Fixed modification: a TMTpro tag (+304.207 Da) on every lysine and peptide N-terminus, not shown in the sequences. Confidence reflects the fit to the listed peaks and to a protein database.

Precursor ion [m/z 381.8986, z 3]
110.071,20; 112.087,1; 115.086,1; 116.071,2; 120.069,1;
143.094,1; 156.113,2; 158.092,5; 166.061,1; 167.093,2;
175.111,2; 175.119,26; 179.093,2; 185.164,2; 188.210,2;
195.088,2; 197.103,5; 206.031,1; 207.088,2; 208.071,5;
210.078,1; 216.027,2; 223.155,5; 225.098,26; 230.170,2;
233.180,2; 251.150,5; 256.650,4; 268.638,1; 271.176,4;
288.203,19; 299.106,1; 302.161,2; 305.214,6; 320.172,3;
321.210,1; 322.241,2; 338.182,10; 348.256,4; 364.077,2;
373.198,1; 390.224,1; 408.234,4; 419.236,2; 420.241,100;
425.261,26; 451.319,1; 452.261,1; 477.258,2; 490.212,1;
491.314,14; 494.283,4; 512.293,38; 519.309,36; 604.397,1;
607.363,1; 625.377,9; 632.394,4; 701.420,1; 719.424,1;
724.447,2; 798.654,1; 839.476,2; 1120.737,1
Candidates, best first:
  DVLSHLR (confidence 99%)
PTMs: only the fixed ones; Molecular formula: C44[13C]7H87N13[15N]2O14; Calculated monoisotopic mass: 1142.6732 Da; Matched intensity: 86%; Bond coverage: 6 of 6
Assignments: {"110.071": "imm(H)", "112.087": "imm(R-NH3)", "158.092": "y1-NH3", "175.119": "y1", "197.103": "int(SH-CO)", "207.088": "int(SH-H2O)", "223.155": "int(HL-CO)", "225.098": "int(SH)", "251.150": "int(HL)", "256.650": "y4++", "271.176": "y2-NH3", "288.203": "y2", "305.214": "cleaved tag", "320.172": "int(LSH-H2O)", "338.182": "int(LSH)", "408.234": "y3-NH3", "420.241": "b1", "425.261": "y3", "491.314": "a2", "494.283": "y4-H2O", "512.293": "y4", "519.309": "b2", "604.397": "a3", "607.363": "y5-H2O", "625.377": "y5", "632.394": "b3", "701.420": "b4-H2O", "719.424": "b4", "724.447": "y6"}

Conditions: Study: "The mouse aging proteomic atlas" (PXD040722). Sample species: Mus musculus. Recorded for this sample: strain: C57BL/6J; genotype: wild type; mixed in run: ages 6, 15, 24 and 30 months. The proteins had been digested by trypsin. The data come from Orbitrap Fusion Lumos.